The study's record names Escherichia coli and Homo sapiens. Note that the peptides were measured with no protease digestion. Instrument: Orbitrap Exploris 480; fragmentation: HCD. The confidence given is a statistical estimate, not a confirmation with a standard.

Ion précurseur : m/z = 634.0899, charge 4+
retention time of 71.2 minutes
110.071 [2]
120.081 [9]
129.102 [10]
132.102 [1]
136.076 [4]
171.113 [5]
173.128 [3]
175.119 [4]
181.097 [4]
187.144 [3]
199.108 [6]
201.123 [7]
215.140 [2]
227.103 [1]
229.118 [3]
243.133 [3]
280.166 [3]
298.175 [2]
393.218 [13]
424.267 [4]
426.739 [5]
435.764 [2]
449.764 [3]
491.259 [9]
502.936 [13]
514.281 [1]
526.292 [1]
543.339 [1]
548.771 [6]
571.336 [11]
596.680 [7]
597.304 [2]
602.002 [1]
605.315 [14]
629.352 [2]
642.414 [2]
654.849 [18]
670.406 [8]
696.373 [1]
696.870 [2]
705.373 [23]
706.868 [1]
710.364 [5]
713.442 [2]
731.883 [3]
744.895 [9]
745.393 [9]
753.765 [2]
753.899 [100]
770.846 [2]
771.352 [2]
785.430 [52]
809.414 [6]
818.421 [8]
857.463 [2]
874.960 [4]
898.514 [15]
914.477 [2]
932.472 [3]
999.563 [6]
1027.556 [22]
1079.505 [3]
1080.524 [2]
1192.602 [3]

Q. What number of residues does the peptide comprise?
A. Its length is 22 residues.

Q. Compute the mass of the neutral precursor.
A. 2532.330 Da, calculated as (m/z − 1.00728) × 4.

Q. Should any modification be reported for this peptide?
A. No, none to report.

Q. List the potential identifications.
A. PRAVFVDLEPTVIDEVRTGTYR
ID confidence: confident, 99%

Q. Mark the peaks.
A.
120.081  imm(F)
136.076  imm(Y)
171.113  AV internal
173.128  TV-CO internal
175.119  y1
181.097  PT-H2O internal
199.108  PT internal
201.123  TV internal
215.140  LE-CO internal
227.103  EP internal
229.118  DL internal
243.133  LE internal
280.166  PTV-H2O internal
298.175  PTV internal
393.218  b7++
424.267  b4
426.739  y7++
449.764  b8++
491.259  y8++
502.936  y13+++
514.281  b9++
543.339  a5
548.771  y9++
571.336  b5
597.304  y5
605.315  y10++
654.849  y11++
670.406  b6
696.373  y12-H2O++
696.870  y12-H2O++ 13C
705.373  y12++
744.895  y13-H2O++
745.393  y13-NH3++
753.899  y13++
785.430  b7
809.414  y14-H2O++
818.421  y14++
874.960  y15++
898.514  b8
932.472  y16++
999.563  a9
1027.556  b9
1079.505  y9-NH3
1192.602  y10-NH3

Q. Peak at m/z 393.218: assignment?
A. m/z 393.218 is due to b7++, that is, the first 7 residues (PRAVFVD), charge 2+.